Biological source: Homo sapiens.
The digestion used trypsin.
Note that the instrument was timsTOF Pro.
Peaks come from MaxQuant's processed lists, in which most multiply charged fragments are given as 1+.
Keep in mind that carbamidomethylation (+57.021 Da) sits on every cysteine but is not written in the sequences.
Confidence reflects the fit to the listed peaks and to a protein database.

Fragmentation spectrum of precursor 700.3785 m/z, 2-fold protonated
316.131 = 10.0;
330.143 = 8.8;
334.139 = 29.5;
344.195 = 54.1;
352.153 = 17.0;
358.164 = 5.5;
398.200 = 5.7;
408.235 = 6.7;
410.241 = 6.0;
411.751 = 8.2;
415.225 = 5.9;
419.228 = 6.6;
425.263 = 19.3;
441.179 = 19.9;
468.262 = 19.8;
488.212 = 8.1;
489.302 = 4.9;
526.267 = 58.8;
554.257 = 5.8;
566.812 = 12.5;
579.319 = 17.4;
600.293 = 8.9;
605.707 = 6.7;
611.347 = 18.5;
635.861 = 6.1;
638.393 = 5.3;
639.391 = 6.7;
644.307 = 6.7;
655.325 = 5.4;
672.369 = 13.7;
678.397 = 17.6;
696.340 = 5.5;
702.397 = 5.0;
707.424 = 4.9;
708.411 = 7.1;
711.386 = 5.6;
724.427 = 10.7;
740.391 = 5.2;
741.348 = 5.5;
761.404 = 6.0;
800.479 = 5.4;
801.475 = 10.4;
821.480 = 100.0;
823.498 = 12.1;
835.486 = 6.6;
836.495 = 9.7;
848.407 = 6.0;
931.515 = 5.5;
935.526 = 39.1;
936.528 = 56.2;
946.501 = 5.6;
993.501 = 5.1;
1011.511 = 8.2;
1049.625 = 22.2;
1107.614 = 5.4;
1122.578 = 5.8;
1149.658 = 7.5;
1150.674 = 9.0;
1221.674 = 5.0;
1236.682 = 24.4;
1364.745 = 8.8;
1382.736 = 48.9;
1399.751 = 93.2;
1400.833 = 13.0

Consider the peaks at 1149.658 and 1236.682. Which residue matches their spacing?
They sit 87.024 apart, and that matches serine (S) (residue mass 87.032).

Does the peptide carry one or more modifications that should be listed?
No, none.

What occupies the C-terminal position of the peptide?
Arginine, written R.

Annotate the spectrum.
  425.263 y3 +HIR
  611.347 y4 +W
  724.427 y5 +L
  821.480 y6 +P
  935.526 y7 +N
  468.262 y7++
  1149.658 y9 +TI
  1236.682 y10 +S
  352.153 b3 +YST
  408.235 y3-NH3
  566.812 y9-NH3++
  334.139 b3-H2O
  1399.751 p

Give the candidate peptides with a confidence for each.
YSTINPLWHIR
Assignment confidence: 0.99

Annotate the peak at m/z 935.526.
Identity of m/z 935.526: y7 - the last 7 residues (NPLWHIR), charge 1+.

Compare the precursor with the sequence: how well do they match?
theoretical_mz=700.3777; error=+1.2 ppm.

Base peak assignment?
The peak at m/z 821.480 is assigned to y6, which represents the last 6 residues (PLWHIR), charge 1+.

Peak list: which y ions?
y3, y4, y5, y6, y7, y9 and y10.